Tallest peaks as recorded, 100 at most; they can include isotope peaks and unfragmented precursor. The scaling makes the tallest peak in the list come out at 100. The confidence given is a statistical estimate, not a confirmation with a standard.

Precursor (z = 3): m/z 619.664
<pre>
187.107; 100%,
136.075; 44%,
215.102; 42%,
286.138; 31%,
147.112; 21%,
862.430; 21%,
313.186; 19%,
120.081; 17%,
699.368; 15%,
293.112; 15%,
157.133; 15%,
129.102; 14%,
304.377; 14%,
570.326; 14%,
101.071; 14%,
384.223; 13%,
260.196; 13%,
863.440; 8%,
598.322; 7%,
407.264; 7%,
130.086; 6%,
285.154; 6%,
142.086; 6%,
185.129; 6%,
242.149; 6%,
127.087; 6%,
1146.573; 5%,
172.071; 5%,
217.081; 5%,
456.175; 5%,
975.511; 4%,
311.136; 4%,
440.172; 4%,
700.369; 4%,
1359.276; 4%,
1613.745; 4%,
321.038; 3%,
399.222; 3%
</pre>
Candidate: DVALQALGNLYEYFLK [0.99]
Intensity explained: 91%
Bond coverage: 12 of 15
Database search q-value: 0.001
Protein: threonine synthase (PCOR1329_LOCUS73761, A0ABN9X9D0)
Position in protein: 119-134
Neutral mass: 1855.970 Da
Assigned peaks: 101.071 is immonium Q, 120.081 is immonium F, 129.102 is y1-H2O, 130.086 is y1-NH3, 136.075 is immonium Y, 147.112 is y1, 157.133 is internal-AL-CO, 172.071 is internal-GN, 185.129 is internal-AL, 187.107 is a2, 215.102 is b2, 242.149 is internal-LQ, 260.196 is y2, 285.154 is internal-LGN, 286.138 is b3, 293.112 is internal-YE, 311.136 is internal-YF, 313.186 is internal-ALQ, 384.223 is internal-ALQA, 399.222 is b4, 407.264 is y3, 456.175 is internal-YEY, 570.326 is y4, 598.322 is b6, 699.368 is y5, 700.369 is y5 M+1, 862.430 is y6, 863.440 is y6 M+1, 975.511 is y7, 1146.573 is y9

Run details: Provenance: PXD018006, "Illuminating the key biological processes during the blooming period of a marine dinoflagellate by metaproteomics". The sample under study is from Prorocentrum donghaiense. Sample details: material: cells (field phytoplankton); setting: coastal sea, dinoflagellate bloom area; extract: tryptic peptides, high-pH reversed-phase fraction. The enzyme used for digestion was trypsin. Acquisition details: instrument Q Exactive HF, fragmentation HCD.